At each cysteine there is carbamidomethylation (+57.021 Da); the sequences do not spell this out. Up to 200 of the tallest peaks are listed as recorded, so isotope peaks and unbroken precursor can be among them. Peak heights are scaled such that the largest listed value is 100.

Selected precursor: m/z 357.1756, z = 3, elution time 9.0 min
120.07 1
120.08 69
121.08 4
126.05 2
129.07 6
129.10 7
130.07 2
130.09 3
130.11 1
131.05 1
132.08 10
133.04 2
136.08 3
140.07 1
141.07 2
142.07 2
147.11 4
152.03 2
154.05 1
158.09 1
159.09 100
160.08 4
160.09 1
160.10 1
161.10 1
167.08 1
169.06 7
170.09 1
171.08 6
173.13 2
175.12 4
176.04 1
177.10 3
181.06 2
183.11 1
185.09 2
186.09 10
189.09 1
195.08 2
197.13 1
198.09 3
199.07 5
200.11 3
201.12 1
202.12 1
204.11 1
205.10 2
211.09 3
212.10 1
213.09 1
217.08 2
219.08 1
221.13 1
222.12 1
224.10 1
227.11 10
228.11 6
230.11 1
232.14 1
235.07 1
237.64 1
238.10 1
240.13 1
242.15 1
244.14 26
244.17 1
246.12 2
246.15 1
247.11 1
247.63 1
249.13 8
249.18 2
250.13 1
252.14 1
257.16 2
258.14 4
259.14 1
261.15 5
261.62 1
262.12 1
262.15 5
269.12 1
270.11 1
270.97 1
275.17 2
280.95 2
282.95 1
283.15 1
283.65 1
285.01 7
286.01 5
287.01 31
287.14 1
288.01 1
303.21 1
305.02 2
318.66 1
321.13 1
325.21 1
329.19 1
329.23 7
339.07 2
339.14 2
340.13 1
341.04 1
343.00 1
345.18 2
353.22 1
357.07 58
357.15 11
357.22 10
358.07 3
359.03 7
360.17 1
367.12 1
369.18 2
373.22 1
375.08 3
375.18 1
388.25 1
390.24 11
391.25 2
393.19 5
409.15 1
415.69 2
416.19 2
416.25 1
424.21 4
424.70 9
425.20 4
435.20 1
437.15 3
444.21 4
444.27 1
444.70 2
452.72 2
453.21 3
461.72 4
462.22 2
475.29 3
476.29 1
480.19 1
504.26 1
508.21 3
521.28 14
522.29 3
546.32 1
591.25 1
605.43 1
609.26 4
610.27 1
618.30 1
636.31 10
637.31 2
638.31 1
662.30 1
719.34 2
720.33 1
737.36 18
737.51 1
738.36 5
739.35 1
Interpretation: FGQTDMSRK, probability 99%
PTMs: none; Elemental formula: C44H72N14O15S; Precursor mass error: +2.6 ppm; Bonds covered: 8 of 8; From protein: C-reactive protein (CRP, P02741); Specificity: one end was not made by the enzyme; Residues whose order the peaks leave open: none
Identified fragments:
immonium F: 120.08
immonium F isotope: 121.08
y1-H2O: 129.10
y1-NH3: 130.09
y1-H2O isotope: 130.11
y1: 147.11
a2: 177.10
b2: 205.10
y4-H2O 2+: 252.14
y4 2+: 261.15
int(GQT-H2O): 269.12
int(GQT): 287.14
y2: 303.21
y5 2+: 318.66
y6 2+: 369.18
y3-NH3: 373.22
int(MSR): 375.18
y3: 390.24
y3 isotope: 391.25
b4-H2O: 416.19
y7-H2O 2+: 424.21
y7-NH3 2+: 424.70
y7-NH3 2+ isotope: 425.20
y8-H2O 2+: 452.72
y8-NH3 2+: 453.21
y8 2+: 461.72
y8 2+ isotope: 462.22
y4-NH3: 504.26
y4: 521.28
y4 isotope: 522.29
y5-H2O: 618.30
y5: 636.31
y5 isotope: 637.31
y6-H2O: 719.34
y6-NH3: 720.33
y6: 737.36
y6 isotope: 738.36

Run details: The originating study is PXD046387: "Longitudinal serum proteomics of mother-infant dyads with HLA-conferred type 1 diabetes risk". Species of origin: Homo sapiens. The proteins were cleaved with trypsin. Fragmentation was carried out by HCD, with Q Exactive HF as the instrument.